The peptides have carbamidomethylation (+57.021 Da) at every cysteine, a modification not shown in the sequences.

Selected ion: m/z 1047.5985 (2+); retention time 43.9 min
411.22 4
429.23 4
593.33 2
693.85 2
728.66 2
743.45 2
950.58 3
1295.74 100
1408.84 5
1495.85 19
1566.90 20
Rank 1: VESLVASLPEGGVLLLENVR (prob. 0.90)
Elemental formula: C93H160N24O30
Calculated monoisotopic mass: 2093.1732 Da
Mass error: +4.4 ppm
Cleavages seen: 6 of 19
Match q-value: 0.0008
Protein match: Phosphoglycerate kinase 1, chloroplastic (PGK1, Q9LD57)
Residues: 178-197
Taxon: Arabidopsis thaliana
Precursor neutral mass: 2093.182 Da
Cleavage: one end was not made by the enzyme
Interpreted peaks:
ion	m/z
y12	1295.74
y15	1566.90
y14	1495.85
y13	1408.84
b4-H2O	411.22
b4	429.23
y6	743.45

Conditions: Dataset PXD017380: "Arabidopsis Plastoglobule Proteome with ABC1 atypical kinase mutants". The sample under study is from Arabidopsis thaliana. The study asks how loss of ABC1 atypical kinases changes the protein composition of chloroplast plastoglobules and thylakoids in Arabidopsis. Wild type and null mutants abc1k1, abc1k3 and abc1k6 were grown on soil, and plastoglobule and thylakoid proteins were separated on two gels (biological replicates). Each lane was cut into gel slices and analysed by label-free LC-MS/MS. Conditions of this sample: strain: Col-0; time: 2.5 weeks growth; medium: soil, 16 hour photoperiod. The proteins had been digested by trypsin. Measurements were performed with Q Exactive as the instrument.